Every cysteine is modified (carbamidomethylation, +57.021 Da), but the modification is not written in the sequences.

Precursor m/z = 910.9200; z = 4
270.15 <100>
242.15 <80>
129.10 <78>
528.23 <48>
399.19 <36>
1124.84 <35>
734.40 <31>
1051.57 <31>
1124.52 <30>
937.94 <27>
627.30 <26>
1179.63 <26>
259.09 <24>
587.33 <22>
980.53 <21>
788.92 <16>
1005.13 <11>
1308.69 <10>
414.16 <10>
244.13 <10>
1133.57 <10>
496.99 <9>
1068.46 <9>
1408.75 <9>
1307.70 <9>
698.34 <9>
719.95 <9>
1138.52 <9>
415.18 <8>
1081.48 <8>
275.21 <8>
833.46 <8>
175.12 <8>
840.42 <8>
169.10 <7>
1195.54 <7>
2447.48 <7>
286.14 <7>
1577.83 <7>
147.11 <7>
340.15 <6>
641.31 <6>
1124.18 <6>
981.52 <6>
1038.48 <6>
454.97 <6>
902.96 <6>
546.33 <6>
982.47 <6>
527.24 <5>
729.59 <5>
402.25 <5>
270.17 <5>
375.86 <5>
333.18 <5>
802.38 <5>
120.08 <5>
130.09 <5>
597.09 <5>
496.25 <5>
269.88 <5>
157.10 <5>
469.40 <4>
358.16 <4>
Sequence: QKNESSNASEEEACEKKDPATQQAFVFGQNLR
Estimated probability: 90%
Molecular formula: C151H238N46O57S | Explained intensity: 32% | Backbone bonds with an ion: 12 of 31 | Protein: Ran-binding protein 3 (RANBP3, Q9H6Z4) | Protein positions: 236-267 | Residues the ladder does not order: Q1-D18, G28-Q29, N30-L31
Assigned peaks: [(175.12, "y1"), (402.25, "y3"), (587.33, "y5"), (734.40, "y6"), (833.46, "y7"), (980.53, "y8"), (1051.57, "y9"), (1179.63, "y10"), (1307.70, "y11"), (1408.75, "y12"), (788.92, "y14^2"), (1081.48, "b19^2"), (270.15, "PAT internal"), (120.08, "Imm-F"), (1308.69, "y11 isotope")]

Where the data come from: Biological source: Homo sapiens. Method study testing whether an ultra-tolerant (±500 Da) Sequest database search can assign the many unmatched MS/MS spectra in shotgun proteomics as peptides carrying known or unknown modifications. A deep HEK293T cell proteome dataset, fractionated into 12 fractions each acquired twice, served as test data. Sample conditions: strain: HEK293T; material: cells; method: Q Exactive, data-dependent MS/MS. Peptide fragmentation: HCD.